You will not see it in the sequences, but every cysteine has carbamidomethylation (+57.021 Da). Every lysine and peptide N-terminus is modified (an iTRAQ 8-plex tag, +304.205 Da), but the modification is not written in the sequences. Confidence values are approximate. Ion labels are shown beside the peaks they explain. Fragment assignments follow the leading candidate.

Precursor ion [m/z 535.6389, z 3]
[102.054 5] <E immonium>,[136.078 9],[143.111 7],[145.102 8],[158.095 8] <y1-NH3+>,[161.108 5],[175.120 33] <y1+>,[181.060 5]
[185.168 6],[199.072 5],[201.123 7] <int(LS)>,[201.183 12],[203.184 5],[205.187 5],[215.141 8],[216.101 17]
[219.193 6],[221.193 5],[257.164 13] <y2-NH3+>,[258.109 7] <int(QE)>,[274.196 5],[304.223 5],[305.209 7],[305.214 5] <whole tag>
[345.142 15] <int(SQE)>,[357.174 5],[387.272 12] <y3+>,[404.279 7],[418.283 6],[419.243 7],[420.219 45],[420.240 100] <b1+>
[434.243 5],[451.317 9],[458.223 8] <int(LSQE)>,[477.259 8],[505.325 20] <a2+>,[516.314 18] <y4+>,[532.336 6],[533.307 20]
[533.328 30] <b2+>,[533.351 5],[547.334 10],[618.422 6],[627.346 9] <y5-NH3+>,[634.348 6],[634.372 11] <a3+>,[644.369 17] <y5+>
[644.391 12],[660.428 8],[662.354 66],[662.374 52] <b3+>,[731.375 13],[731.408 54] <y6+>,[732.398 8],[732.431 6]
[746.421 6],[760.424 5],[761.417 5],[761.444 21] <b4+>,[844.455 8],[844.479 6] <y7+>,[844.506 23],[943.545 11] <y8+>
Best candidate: DIEVLSQEIVR 99%
Mods: only the fixed ones; Molecular formula: C63[13C]7H121N18[15N]O23; Calculated monoisotopic mass: 1603.9088 Da; Error: -8.7 ppm; Backbone bonds with an ion: 9 of 10; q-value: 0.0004; Source protein: GRIP1 associated protein 1 (GRIPAP1, A0ABI7W379); Residues: 812-822; Organism: Felis catus; Stretches of unproven order: I9-V10

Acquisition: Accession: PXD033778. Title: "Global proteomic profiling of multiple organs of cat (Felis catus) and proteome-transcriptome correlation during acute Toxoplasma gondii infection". The sample under study is from Felis catus. Conditions of this sample: time: 7 days post-infection. The protease used was trypsin. Spectrometer: TripleTOF 5600.